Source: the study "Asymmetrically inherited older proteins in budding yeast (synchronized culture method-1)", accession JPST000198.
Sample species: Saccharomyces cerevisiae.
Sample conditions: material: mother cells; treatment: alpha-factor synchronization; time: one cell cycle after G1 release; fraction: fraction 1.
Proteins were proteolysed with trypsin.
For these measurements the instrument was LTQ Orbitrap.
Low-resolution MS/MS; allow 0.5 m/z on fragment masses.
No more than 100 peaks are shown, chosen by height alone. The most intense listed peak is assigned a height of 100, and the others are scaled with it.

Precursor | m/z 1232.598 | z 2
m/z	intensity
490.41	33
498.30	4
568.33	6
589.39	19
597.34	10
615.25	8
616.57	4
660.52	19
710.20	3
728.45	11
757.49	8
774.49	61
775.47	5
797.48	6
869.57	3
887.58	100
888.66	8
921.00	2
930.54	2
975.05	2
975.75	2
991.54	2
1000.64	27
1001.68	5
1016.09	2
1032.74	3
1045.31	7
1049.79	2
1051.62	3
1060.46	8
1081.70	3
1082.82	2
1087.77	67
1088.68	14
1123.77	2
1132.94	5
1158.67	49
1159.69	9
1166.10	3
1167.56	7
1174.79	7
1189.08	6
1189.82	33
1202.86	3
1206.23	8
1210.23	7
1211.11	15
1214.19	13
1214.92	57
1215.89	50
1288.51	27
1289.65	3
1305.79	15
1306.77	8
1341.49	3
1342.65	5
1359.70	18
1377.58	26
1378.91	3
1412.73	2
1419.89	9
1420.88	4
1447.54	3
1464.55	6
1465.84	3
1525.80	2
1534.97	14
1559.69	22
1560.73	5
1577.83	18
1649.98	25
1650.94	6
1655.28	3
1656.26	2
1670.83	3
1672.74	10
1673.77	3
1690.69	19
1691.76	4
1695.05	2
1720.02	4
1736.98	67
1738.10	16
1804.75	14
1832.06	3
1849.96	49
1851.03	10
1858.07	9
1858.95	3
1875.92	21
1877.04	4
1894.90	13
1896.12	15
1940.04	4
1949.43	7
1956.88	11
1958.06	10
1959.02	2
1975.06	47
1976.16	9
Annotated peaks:
490.41 → y4
498.30 → b5-H2O
589.39 → y5
597.34 → b6-H2O
615.25 → b6
660.52 → y6
728.45 → b7
757.49 → y7-NH3
774.49 → y7
775.47 → y7 13C
797.48 → b8-H2O
869.57 → y8-H2O
887.58 → y8
888.66 → y8 13C
930.54 → b9
975.05 → y18++
1000.64 → y9
1001.68 → y9 13C
1087.77 → y10
1088.68 → y10 13C
1158.67 → y11
1305.79 → y12
1359.70 → b13-H2O
1377.58 → b13
1419.89 → y13
1420.88 → y13 13C
1534.97 → y14
1577.83 → b15
1649.98 → y15
1650.94 → y15 13C
1736.98 → y16
1738.10 → y16 13C
1832.06 → y17-H2O
1849.96 → y17
1851.03 → y17 13C
1858.07 → b18-H2O
1875.92 → b18
1877.04 → b18 13C
1975.06 → b19
1976.16 → b19 13C
Shortlist:
1. EASDIVLSDDNFASILNAVEEGR - 99%
Elemental formula: C104H166N28O41
Calculated mass: 2463.1765 Da
Cleavages seen: 15 of 22
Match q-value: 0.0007